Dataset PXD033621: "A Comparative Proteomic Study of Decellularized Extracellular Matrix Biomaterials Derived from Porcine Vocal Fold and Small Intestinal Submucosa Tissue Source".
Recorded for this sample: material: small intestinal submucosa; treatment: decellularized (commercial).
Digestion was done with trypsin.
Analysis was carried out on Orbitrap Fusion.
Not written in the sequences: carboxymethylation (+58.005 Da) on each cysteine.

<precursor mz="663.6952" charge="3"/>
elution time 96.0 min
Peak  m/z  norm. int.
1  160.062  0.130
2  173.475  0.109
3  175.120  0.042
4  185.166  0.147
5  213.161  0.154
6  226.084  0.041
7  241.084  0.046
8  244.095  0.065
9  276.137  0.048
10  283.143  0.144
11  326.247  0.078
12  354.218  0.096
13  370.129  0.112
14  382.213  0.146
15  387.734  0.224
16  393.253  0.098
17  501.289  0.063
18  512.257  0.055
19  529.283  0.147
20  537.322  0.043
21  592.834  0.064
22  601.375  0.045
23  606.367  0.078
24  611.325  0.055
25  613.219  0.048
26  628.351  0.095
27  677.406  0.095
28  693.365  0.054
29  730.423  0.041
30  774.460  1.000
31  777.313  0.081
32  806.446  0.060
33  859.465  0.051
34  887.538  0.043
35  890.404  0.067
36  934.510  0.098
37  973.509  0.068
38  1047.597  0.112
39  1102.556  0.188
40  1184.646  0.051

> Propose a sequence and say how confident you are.
VLIFQEENEIPANVFVK (confidence 99%)

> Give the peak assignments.
393.25 [y(3)], 606.37 [y(5)], 677.41 [y(6)], 774.46 [y(7)], 387.73 [y(7)²⁺], 887.54 [y(8)], 213.16 [b(2)], 326.25 [b(3)], 601.38 [b(5)], 730.42 [b(6)], 859.47 [b(7)], 973.51 [b(8)], 1102.56 [b(9)], 185.17 [a(2)], 226.08 [internal-EN-H2O], 244.10 [internal-EN], 276.14 [internal-FQ], 283.14 [internal-PAN], 382.21 [internal-PANV], 529.28 [internal-PANVF], 628.35 [internal-PANVFV]